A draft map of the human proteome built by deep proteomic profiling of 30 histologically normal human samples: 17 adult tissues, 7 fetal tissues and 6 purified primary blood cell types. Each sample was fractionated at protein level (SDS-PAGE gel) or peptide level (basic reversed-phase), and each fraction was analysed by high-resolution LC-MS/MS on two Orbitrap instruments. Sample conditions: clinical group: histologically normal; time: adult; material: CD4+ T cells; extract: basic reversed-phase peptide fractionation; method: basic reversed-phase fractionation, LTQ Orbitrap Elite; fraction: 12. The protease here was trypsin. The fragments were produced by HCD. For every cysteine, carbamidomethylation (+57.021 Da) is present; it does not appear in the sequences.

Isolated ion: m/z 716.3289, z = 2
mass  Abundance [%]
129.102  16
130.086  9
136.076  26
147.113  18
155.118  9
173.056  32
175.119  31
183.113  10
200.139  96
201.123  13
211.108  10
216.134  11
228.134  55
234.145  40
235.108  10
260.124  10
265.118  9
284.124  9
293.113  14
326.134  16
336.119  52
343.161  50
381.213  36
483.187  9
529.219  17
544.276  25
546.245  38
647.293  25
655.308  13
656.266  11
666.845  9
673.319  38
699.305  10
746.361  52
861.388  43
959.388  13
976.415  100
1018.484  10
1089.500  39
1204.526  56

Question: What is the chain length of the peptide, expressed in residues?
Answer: It has 12 residues.

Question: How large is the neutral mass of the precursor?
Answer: Neutral mass: 1430.643 Da; formula: (m/z − 1.00728) × 2.

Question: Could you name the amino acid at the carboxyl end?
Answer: R, that is, arginine.

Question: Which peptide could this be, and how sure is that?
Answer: NIDIN(+0.98)DVTPNCR
Assignment confidence: secure
Runners-up: nothing close

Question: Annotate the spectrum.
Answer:
976.415 y8
200.139 a2
1204.526 y10
228.134 b2
746.361 y6
343.161 b3
861.388 y7
1089.500 y9
546.245 y4
175.119 y1
647.293 y5
529.219 y4-17
326.134 b3-17
201.123 internal VT
959.388 y8-17
183.113 internal VT-18
211.108 b2-17

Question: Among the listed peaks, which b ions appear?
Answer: b2 and b3.